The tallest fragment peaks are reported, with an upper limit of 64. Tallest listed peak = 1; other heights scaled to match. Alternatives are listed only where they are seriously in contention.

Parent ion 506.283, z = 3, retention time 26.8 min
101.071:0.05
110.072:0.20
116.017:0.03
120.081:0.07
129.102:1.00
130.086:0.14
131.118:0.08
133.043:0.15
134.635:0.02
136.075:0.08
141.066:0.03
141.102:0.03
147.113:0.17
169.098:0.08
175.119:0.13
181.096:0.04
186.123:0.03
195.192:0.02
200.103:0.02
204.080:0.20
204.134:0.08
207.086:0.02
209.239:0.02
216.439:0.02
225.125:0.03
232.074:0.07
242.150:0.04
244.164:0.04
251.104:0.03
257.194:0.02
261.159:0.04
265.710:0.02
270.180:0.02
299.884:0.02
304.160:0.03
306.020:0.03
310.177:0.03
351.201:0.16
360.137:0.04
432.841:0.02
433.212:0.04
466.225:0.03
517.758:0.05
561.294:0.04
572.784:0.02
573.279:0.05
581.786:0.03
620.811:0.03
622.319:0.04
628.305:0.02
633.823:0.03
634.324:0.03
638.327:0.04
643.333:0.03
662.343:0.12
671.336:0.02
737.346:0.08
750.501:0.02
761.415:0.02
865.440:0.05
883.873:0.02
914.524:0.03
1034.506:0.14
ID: LKLQSGEVTKEER
ID confidence: 99%
Elemental formula: C64H113N19O23
Explained intensity: 17%
Protein: Putative monooxygenase p33MONOX (KIAA1191, Q96A73)
Residues: 155-167
Neutral mass: 1515.827 Da
Order taken from the database: L1-K2, S5-E7, K10-E11
Explained peaks: 175.119: y1, 304.160: y2, 561.294: y4, 662.343: y5, 761.415: y6, 1034.506: y9, 517.758: y9 2+, 581.786: y10 2+, 638.327: y11 2+, 572.784: y10-H2O 2+, 573.279: y10-NH3 2+, 101.071: imm Q
Likely also present: C(cam)AQYKKDGVDFGK (3+, m/z 505.91): 147.113: y1, 204.134: y2, 232.074: b2, 351.201: y3, 466.225: y4, 622.319: y6, 737.346: y7, 865.440: y8

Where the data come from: Sample species: Homo sapiens. Sample details: run type: fraction series; material: kidney cortex biopsy, pooled; fraction: gel slice 16. Enzyme: trypsin. Tandem mass spectra were obtained on Q Exactive HF.